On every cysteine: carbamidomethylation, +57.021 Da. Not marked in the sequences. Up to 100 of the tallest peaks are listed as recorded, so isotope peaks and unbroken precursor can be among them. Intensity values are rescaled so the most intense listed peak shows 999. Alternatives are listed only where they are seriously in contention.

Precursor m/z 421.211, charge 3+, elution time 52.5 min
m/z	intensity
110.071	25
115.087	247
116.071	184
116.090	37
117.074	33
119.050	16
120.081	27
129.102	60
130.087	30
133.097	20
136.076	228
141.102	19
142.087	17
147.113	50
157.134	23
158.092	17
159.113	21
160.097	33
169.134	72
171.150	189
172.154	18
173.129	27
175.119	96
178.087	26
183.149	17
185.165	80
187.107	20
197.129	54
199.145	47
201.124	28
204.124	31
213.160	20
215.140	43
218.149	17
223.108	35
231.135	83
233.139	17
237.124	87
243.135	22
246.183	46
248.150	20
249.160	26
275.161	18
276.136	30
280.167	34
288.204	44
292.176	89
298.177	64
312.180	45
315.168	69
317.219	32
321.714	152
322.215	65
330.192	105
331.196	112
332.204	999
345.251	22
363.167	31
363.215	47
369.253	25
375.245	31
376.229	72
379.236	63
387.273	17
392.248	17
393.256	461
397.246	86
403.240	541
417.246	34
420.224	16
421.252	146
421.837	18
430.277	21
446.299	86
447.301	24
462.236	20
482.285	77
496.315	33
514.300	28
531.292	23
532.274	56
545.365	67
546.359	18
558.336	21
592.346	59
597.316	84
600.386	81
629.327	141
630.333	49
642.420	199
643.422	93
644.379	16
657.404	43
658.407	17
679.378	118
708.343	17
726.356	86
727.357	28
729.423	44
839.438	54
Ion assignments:
175.12: y1
312.18: y2
482.29: y4
597.32: y5
726.36: y6
839.44: y7
158.09: y1-NH3
708.34: y6-H2O
110.07: immonium H
136.08: immonium Y
727.36: y6 M+1
Interpretation: GTTYLEDGLHR
Confidence: probable
Chemical formula: C54H84N16O19
Bond coverage: 6 of 10
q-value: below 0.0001
Protein match: Type II toxin-antitoxin system VapB family antitoxin (Rv2375, O05823)
Location: 67-77
Species: Mycobacterium tuberculosis
Measured neutral mass: 1260.611 Da
Order not fixed by the main ion series: G1-Y4, G8-L9

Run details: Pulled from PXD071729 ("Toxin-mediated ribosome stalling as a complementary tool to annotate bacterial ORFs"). The sample was obtained from Mycobacterium tuberculosis H37Rv. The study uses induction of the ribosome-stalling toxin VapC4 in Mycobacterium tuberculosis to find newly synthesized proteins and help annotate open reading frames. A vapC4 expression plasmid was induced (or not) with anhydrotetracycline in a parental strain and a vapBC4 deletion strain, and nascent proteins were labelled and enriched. The peptides come from proteins digested with trypsin. The data come from Orbitrap Eclipse.